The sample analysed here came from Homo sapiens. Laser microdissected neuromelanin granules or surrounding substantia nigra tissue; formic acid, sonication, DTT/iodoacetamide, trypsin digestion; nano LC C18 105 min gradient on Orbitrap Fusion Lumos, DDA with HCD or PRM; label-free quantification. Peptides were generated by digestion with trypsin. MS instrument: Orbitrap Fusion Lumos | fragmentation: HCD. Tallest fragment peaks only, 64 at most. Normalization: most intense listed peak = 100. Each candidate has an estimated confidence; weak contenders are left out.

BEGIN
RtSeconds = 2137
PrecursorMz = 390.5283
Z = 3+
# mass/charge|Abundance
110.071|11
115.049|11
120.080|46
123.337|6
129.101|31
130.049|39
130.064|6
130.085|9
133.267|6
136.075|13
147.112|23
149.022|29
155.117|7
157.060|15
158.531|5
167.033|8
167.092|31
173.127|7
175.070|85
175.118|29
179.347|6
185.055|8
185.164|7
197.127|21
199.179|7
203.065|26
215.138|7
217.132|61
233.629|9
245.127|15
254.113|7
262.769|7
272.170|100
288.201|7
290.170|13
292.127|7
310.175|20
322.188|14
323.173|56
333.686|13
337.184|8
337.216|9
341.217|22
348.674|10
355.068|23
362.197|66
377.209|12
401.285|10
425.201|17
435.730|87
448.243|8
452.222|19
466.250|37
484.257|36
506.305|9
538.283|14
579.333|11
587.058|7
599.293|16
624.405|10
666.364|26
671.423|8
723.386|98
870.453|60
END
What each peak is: Imm-H 110.071 | Imm-F 120.080 | a2 175.070 | y1 175.118 | b2-H2O 185.055 | b2 203.065 | PF-CO internal 217.132 | y3^2 233.629 | PF internal 245.127 | y2 272.170 | y4^2 290.170 | FGS internal 292.127 | y8^3 323.173 | y5^2 333.686 | y6^2 362.197 | y7^2 435.730 | GSIH[+57.0215] internal 452.222 | y3 466.250 | y8^2 484.257 | y4 579.333 | y5 666.364 | y6 723.386 | y7 870.453
Proposed sequence: DSPFGSIH[+57.0215]PR (highly likely, 90%)
Mods: carbamidomethylation on H8
Theoretical neutral mass: 1168.5625 Da
Mass error: +0.5 ppm
Explained intensity: 63%
Source protein: Sialate O-acetylesterase (SIAE, Q9HAT2)
Protein's organism: Homo sapiens
Neutral mass: 1168.563 Da
Stretches of unproven order: D1-S2